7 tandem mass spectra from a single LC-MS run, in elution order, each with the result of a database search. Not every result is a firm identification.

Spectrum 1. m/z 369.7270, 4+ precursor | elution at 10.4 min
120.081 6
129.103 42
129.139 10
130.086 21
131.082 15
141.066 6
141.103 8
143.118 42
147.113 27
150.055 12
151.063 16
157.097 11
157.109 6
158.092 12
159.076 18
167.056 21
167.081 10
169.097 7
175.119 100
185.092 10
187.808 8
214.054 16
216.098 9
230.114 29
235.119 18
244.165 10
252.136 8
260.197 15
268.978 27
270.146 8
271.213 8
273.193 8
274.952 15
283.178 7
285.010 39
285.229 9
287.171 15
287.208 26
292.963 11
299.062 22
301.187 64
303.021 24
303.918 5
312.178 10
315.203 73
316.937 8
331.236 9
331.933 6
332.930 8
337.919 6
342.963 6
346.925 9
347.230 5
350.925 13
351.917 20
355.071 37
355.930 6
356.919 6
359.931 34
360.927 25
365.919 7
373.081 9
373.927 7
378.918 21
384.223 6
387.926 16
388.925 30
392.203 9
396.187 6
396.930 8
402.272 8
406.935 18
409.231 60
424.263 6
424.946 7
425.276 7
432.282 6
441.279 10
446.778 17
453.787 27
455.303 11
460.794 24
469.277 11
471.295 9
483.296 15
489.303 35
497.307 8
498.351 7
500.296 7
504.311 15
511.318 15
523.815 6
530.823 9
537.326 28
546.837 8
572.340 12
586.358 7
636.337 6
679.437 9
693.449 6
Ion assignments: y1 +R at 175.119 | y2 +H at 312.178 | y3 +P at 409.231 | y4 +K at 537.326 | y7++ +GVK[+42.0470] at 432.282 | y8++ +G at 460.794 | y9++ +T at 511.318 | y10++ +A at 546.837 | b3 +KSA at 287.171 | b4 +P at 384.223 | y1-H2O at 157.109 | y1-NH3 at 158.092 | y3-NH3 at 392.203 | y11-H2O++ at 586.358 | b3-NH3 at 270.146
Top hit: KSAPATGGVK[+42.0470]KPHR
Estimated probability: 80%

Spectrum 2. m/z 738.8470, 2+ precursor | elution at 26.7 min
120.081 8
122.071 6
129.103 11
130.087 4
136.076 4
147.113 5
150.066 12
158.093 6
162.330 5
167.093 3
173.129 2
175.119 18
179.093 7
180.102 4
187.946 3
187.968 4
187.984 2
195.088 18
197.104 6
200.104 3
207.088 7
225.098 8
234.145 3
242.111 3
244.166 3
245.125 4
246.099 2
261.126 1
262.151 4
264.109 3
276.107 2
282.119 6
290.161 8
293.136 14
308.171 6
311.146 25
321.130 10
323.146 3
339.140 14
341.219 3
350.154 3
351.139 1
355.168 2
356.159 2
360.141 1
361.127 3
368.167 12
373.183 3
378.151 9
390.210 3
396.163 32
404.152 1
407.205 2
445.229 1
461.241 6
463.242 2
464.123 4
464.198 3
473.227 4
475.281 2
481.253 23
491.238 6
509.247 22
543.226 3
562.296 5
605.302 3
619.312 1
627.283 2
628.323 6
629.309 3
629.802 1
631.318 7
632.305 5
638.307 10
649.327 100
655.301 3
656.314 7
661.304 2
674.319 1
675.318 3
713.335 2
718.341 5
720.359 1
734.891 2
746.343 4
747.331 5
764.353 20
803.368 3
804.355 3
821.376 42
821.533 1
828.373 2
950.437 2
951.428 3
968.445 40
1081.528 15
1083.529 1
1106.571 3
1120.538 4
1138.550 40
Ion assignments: y1 +R at 175.119 | y2 +S at 262.151 | y3 +Q at 390.210 | y5 +TA at 562.296 | y6 +S at 649.327 | y7 +N[+0.9840] at 764.353 | y8 +G at 821.376 | y9 +F at 968.445 | y10 +L at 1081.528 | y11 +G at 1138.550 | y12++ +H at 638.307 | b4 at 339.140 | b5 +G at 396.163 | b6 +L at 509.247 | b7 +F at 656.314 | b8 +G at 713.335 | y1-NH3 at 158.093 | y2-NH3 at 245.125 | y3-NH3 at 373.183 | y6-H2O at 631.318 | y6-NH3 at 632.305 | y7-H2O at 746.343 | y7-NH3 at 747.331 | y8-H2O at 803.368 | y8-NH3 at 804.355 | y9-H2O at 950.437 | y11-H2O at 1120.538 | y12-H2O++ at 629.309 | b4-H2O at 321.130 | b5-H2O at 378.151 | b6-H2O at 491.238 | a4 at 311.146 | a5 at 368.167 | a6 at 481.253 | a7 at 628.323 | internal HG-CO at 167.093 | internal HG at 195.088 | internal SH-CO at 197.104 | internal AQ at 200.104 | internal SH-H2O at 207.088 | internal SH at 225.098 | internal GSH-H2O at 264.109 | internal GSH at 282.119 | internal HGL at 308.171 | immonium F at 120.081
Top hit: GGSHGLFGN[+0.9840]STAQSR
Estimated probability: 99%
Modified residues: deamidation on N9
Protein's organism: Homo sapiens

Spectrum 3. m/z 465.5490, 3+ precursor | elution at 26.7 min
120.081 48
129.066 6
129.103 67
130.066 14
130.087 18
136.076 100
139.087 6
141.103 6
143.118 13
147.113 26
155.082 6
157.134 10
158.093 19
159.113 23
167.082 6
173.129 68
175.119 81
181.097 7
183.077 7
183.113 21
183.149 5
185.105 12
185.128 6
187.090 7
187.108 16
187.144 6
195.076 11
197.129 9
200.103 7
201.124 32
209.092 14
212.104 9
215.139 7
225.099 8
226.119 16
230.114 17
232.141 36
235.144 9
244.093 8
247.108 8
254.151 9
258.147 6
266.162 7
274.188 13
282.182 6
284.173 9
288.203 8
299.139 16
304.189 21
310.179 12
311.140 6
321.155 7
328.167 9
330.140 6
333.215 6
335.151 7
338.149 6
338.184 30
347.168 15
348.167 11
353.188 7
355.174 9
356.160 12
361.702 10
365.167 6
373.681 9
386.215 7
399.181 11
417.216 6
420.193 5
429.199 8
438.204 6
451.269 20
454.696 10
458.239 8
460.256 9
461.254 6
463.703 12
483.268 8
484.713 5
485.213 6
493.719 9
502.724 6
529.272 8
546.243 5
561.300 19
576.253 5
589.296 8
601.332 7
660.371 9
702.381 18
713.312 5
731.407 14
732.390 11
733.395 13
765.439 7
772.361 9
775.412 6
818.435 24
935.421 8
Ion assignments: y1 +R at 175.119 | y2 +Y at 338.184 | y3 +I at 451.269 | y4++ +R at 304.189 | y5++ +D at 361.702 | y6++ +E[+23.9581] at 438.204 | y7++ +E at 502.724 | y8++ +F at 576.253 | y1-NH3 at 158.093 | y2-NH3 at 321.155 | y5-NH3++ at 353.188 | y6-H2O++ at 429.199 | y7-H2O++ at 493.719 | b2-H2O at 226.119 | immonium F at 120.081 | immonium Y at 136.076
Top hit: DKFEEDRIYR with an aluminium ion in place of three protons (+23.958 Da) (unlocalised)
Estimated probability: 90%
Protein's organism: Homo sapiens

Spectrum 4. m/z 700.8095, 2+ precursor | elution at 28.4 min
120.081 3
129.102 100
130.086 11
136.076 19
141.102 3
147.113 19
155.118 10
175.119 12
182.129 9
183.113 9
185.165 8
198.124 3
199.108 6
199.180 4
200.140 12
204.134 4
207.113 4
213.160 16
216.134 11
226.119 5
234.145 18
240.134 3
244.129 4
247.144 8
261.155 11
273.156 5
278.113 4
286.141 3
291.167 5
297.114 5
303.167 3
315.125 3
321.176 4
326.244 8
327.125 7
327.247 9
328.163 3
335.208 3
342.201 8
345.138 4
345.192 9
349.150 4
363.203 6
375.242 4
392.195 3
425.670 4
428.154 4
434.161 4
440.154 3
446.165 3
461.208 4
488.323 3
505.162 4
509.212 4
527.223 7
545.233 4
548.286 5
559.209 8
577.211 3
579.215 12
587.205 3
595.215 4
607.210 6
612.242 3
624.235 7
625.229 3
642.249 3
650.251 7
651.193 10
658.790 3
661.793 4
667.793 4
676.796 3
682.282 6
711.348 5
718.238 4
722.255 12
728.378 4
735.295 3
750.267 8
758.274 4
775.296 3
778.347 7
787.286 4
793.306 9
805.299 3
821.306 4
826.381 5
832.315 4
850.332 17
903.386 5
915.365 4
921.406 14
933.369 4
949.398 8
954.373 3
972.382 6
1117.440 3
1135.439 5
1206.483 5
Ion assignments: y1 +K at 147.113 | y2 +S at 234.145 | y3 +S at 321.176 | b2 +KA at 200.140 | b3 +Y at 363.203 | b6 +GGA at 548.286 | b7 +Y at 711.348 | b8 +D[+23.9581] at 850.332 | b8++ at 425.670 | b9 +V at 949.398 | y1-H2O at 129.102 | y1-NH3 at 130.086 | y2-H2O at 216.134 | y3-H2O at 303.167 | b2-H2O at 182.129 | b2-NH3 at 183.113 | b3-H2O at 345.192 | b8-H2O at 832.315 | a3 at 335.208 | a9 at 921.406 | internal YGG at 278.113 | internal AYGG at 349.150 | immonium Y at 136.076
Top hit: KAYGGAYDVMSSK, carrying an aluminium ion in place of three protons (+23.958 Da) at an undetermined site
Estimated probability: 90%
Protein's organism: Homo sapiens

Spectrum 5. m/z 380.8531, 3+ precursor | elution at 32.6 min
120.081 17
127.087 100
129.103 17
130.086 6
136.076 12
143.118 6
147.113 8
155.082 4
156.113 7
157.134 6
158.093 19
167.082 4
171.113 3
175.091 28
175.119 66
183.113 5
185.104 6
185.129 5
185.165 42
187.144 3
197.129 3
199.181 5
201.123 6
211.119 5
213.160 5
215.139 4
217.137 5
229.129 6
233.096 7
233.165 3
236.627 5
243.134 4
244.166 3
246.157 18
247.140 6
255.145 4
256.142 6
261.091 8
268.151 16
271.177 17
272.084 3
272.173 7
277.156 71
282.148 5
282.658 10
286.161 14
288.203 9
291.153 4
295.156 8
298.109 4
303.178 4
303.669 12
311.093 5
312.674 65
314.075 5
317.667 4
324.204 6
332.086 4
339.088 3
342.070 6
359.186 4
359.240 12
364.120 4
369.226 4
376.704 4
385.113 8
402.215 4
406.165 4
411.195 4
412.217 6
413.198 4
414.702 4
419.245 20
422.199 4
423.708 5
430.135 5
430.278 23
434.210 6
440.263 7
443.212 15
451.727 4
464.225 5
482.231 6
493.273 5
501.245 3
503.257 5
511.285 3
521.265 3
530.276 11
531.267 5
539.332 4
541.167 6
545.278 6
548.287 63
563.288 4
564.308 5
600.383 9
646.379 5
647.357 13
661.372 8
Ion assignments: y1 +R at 175.119 | y2 +A at 246.157 | y3 +L at 359.240 | y4 +A at 430.278 | y6 +AV at 600.383 | b5 at 541.167 | y1-NH3 at 158.093 | y2-NH3 at 229.129 | a2 at 175.091
Top hit: AMGEQAVALAR with an aluminium ion in place of three protons (+23.958 Da) (unlocalised)
Estimated probability: 90%
Protein's organism: Homo sapiens

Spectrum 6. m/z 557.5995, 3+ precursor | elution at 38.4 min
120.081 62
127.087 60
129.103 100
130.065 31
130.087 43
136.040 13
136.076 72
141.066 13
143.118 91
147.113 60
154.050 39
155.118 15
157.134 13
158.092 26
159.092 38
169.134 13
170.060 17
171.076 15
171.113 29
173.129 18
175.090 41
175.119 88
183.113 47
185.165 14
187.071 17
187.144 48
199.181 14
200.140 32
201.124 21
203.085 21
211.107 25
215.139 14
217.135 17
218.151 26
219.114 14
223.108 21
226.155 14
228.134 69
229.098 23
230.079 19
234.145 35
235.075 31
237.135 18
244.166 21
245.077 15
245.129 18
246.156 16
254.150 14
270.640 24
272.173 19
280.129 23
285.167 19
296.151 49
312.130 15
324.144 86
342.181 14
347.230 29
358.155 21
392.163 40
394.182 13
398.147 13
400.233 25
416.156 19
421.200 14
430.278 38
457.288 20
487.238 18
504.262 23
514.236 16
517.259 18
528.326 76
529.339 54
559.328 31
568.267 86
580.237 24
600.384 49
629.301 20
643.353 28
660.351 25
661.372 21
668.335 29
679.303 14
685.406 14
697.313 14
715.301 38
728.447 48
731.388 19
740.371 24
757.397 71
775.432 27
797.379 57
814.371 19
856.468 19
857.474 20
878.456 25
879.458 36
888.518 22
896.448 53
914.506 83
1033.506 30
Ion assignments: y1 +K at 147.113 | y2 +A at 218.151 | y5 +PMI at 559.328 | b7 at 697.313 | y1-H2O at 129.103 | y1-NH3 at 130.087 | y2-H2O at 200.140 | y2-NH3 at 201.124 | b6-H2O at 580.237 | b7-H2O at 679.303 | a2 at 158.092 | immonium Y at 136.076
Top hit: QGDEVS[-18.0106]VHYDPMIAK
Estimated probability: 15%
Competing matches: QGD[-18.0106]EVSVHYDPMIAK (15%); QGDE[-18.0106]VSVHYDPMIAK (5%)
The site of the modification is ambiguous.

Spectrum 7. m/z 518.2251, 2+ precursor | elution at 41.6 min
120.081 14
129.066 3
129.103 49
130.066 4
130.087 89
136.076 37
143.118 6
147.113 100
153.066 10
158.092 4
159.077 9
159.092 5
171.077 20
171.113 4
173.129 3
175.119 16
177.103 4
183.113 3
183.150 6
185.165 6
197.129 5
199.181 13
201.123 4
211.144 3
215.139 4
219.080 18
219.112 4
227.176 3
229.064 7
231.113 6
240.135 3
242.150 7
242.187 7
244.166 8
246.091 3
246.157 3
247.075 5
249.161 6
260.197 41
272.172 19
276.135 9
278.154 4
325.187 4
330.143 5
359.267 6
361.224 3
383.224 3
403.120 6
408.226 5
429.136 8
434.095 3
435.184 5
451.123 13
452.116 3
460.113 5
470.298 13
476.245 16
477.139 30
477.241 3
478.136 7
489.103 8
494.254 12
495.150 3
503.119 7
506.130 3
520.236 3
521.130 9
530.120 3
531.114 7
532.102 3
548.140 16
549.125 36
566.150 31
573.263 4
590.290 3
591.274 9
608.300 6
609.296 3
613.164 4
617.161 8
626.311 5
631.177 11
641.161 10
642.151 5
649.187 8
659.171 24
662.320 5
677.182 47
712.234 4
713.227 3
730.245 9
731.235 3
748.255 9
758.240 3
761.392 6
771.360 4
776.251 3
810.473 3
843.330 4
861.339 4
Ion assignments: y1 +K at 147.113 | y2 +L at 260.197 | y3 +V at 359.267 | y4++ +Q at 244.166 | y5 +D[+23.9581] at 626.311 | b2 +DM at 247.075 | b4 +YD[+23.9581] at 549.125 | b5 +Q at 677.182 | b6 +V at 776.251 | y1-H2O at 129.103 | y1-NH3 at 130.087 | y2-H2O at 242.187 | y4-NH3 at 470.298 | y5-H2O at 608.300 | y6-H2O at 771.360 | b2-H2O at 229.064 | b4-H2O at 531.114 | b5-H2O at 659.171 | b6-H2O at 758.240 | a2 at 219.080 | a4 at 521.130 | a5 at 649.187 | a6 at 748.255 | internal MYD[+23.9581] at 434.095 | immonium Y at 136.076
Top hit: DMYDQVLK, carrying an aluminium ion in place of three protons (+23.958 Da) at an undetermined site
Estimated probability: 90%

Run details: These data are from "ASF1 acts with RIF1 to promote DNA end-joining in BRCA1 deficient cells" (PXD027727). The material is from Homo sapiens. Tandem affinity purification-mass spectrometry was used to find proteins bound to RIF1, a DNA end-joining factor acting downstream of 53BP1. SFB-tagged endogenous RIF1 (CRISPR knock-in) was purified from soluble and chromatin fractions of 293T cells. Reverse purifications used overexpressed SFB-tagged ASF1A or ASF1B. Recorded for this sample: strain: HEK293T; material: cells; genotype: overexpression of SFB-tagged ASF1A; treatment: bait: SFB-ASF1A; extract: tandem affinity purification. Peptides were generated by digestion with trypsin. Instrument = Q Exactive HF; fragmentation = HCD.